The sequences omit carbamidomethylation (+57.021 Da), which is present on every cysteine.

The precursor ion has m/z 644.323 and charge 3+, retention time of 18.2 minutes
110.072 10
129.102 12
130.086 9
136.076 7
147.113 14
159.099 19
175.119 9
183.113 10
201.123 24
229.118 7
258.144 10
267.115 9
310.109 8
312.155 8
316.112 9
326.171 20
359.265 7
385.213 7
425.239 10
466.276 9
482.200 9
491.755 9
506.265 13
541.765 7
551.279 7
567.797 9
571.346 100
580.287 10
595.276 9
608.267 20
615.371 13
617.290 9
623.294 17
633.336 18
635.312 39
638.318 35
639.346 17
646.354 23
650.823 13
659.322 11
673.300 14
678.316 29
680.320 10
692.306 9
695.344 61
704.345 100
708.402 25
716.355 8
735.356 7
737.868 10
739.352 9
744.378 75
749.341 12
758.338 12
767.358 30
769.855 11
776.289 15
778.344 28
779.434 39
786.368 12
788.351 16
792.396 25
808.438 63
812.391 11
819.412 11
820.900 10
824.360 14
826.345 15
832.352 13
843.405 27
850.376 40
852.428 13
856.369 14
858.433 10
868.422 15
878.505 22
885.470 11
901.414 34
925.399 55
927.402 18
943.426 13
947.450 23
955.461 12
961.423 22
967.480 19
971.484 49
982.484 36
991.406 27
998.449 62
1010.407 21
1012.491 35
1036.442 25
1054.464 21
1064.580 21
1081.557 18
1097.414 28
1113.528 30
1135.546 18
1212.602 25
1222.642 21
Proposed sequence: QSEVGLVRDPATGDMVEK, probability 90%
Modifications: none
Formula: C80H135N23O30S
Calculated monoisotopic mass: 1929.9466 Da
Observed mass: 1929.947 Da
Identified fragments: 129.102: y1-18; 130.086: y1-17; 147.113: y1; 258.144: y2-18; 506.265: y4; 567.797: b11-18^2+; 638.318: p-18^3+; 659.322: y12^2+; 678.316: y6; 704.345: b14-18^2+; 744.378: y14^2+; 769.855: b15-18^2+; 858.433: y16^2+; 947.450: y9; 967.480: b9-17; 1081.557: b10

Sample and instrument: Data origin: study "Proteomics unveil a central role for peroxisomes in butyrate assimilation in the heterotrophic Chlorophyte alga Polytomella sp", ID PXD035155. The analysed material came from Polytomella sp. SAG 198.80. The sample: strain: SAG 198.80; material: cells; medium: HBP medium with butyrate (1 gC/L); time: exponential growth phase. Cleaved with trypsin. The instrument used was Q Exactive HF.